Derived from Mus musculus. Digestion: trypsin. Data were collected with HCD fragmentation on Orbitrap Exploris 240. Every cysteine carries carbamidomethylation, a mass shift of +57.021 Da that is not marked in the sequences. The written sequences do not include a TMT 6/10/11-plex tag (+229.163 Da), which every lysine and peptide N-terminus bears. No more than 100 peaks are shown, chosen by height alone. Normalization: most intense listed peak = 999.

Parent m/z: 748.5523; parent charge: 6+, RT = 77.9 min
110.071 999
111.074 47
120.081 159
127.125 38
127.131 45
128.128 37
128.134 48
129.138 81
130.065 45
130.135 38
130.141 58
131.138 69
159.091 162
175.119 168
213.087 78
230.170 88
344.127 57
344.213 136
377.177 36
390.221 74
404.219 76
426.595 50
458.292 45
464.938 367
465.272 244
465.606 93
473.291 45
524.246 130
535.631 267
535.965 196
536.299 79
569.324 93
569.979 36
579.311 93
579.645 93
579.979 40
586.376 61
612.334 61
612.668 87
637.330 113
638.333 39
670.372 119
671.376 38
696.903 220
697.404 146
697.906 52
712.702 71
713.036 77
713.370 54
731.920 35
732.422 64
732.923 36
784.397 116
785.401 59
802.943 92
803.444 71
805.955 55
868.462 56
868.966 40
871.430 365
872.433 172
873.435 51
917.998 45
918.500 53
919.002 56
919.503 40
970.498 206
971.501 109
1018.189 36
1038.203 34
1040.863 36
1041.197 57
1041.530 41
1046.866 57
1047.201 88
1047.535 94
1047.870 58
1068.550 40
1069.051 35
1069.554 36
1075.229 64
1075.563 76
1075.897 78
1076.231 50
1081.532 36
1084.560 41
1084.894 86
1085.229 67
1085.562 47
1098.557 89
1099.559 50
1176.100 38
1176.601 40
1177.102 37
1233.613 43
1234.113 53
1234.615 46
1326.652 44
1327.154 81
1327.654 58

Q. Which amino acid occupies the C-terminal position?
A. Arginine, R.

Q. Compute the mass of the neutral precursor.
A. 4485.270 Da, calculated as (m/z − 1.00728) × 6.

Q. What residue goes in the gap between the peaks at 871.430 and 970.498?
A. Between the peaks lies a gap of 99.068, matching valine (V), for which the residue mass is 99.068.

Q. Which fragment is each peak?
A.
110.071	imm(H)
464.938	b8+++
871.430	y7
535.631	b10+++
465.272	b8+++ isotope
696.903	b8++
970.498	y8
535.965	b10+++ isotope
872.433	y7 isotope
175.119	y1
159.091	imm(W)
120.081	imm(F)
697.404	b8++ isotope
344.213	b1
524.246	y4
670.372	b4
784.397	y6
637.330	y5
971.501	y8 isotope
1047.535	b22+++ 2nd isotope
579.311	b11+++
569.324	b3
579.645	b11+++ isotope
465.606	b8+++ 2nd isotope
802.943	b10++
1098.557	y9
230.170	cleaved tag
1047.201	b22+++ isotope
612.668	b12+++ isotope
1084.894	b23+++ isotope
129.138	reporter ion
1327.154	y21++ isotope
536.299	b10+++ 2nd isotope
213.087	internal-DP
713.036	b14+++ isotope
404.219	b5++
803.444	b10++ isotope
712.702	b14+++
131.138	reporter ion
1085.229	b23+++ 2nd isotope
586.376	internal-LKD
612.334	b12+++
785.401	y6 isotope
1327.654	y21++ 2nd isotope
1047.870	b22+++ 3rd isotope
130.141	reporter ion
344.127	internal-PDM
1046.866	b22+++
868.462	b11++
919.002	b12++ 2nd isotope
713.370	b14+++ 2nd isotope
1234.113	y20++ isotope
918.500	b12++ isotope
697.906	b8++ 2nd isotope
873.435	y7 2nd isotope
1099.559	y9 isotope
426.595	b7+++
128.134	reporter ion
111.074	imm(H) isotope
1085.562	b23+++ 3rd isotope
1234.615	y20++ 2nd isotope
127.131	reporter ion
473.291	internal-KD
917.998	b12++
1326.652	y21++
1233.613	y20++
1084.560	b23+++
1176.601	y19++ isotope
579.979	b11+++ 2nd isotope
1068.550	b14++
868.966	b11++ isotope
919.503	b12++ 3rd isotope
638.333	y5 isotope
130.135	reporter ion
671.376	b4 isotope
1176.100	y19++
127.125	reporter ion
128.128	reporter ion
1177.102	y19++ 2nd isotope
1069.554	b14++ 2nd isotope
1081.532	y9-NH3
377.177	y3
1069.051	b14++ isotope

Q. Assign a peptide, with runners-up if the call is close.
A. NPQTHLKDPDMVWDFWSLRPESLHQVSFLFSDR (99%)

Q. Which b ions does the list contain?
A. b1, b3, b4, b5, b7, b8, b10, b11, b12, b14, b22 and b23.

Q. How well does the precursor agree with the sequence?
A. Error -0.7 ppm vs. calculated m/z 748.5528.

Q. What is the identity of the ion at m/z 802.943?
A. The signal at m/z 802.943 corresponds to b10++, namely the first 10 residues (NPQTHLKDPD), charge 2+.

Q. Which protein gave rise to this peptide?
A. Catalase (Cat, P24270), residues 171 to 203; the same sequence is also encoded elsewhere (other genes: 1).